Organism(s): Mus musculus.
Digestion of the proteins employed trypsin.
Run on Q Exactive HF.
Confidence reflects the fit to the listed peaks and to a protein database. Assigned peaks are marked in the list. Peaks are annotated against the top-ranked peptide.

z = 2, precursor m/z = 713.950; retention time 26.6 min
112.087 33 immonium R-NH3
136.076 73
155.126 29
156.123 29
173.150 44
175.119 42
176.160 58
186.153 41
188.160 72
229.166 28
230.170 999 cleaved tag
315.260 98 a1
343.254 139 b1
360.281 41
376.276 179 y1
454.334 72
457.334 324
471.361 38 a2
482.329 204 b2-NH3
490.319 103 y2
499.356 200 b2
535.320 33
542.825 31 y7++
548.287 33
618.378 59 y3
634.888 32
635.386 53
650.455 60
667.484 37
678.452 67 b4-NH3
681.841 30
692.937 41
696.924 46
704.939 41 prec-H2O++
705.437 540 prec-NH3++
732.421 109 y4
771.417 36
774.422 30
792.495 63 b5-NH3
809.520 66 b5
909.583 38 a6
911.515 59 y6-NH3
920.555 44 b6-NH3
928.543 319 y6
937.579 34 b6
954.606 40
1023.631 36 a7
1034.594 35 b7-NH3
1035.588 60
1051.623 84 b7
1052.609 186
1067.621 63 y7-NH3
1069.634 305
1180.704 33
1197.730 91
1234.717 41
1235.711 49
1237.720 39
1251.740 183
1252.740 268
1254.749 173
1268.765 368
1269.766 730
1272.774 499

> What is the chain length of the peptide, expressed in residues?
Number of residues: 8.

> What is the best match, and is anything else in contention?
1. (tmt)-LRPVNQNK(tmt) (prob. 0.99)

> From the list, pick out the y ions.
y1, y2, y3, y4, y6 and y7.